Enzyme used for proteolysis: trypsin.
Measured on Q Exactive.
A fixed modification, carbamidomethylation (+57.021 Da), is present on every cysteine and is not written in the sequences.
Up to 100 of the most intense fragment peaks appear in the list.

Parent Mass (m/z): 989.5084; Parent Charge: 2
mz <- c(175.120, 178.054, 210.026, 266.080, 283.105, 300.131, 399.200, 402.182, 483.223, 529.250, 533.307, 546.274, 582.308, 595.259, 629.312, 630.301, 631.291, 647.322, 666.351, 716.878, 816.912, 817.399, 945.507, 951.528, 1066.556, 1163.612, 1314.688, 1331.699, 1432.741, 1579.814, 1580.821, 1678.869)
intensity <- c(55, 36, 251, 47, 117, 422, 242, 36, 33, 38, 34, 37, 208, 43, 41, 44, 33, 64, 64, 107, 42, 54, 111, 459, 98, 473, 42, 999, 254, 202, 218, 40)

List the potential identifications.
  NGQVFTPAPN[Deamidated]GTFLSGITR (very high)

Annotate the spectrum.
ion	m/z
y1	175.120
b3-NH3	283.105
b3	300.131
b4	399.200
b5-NH3	529.250
y5	533.307
b5	546.274
y11^2	582.308
b6-H2O	629.312
b6	647.322
y13^2	666.351
y14^2	716.878
y9	951.528
y10	1066.556
y11	1163.612
y13-NH3	1314.688
y13	1331.699
y14	1432.741
y15	1579.814
y15+i	1580.821
y16	1678.869

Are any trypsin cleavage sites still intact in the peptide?
No missed sites.

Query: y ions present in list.
y1, y5, y9, y10, y11, y13, y14, y15 and y16.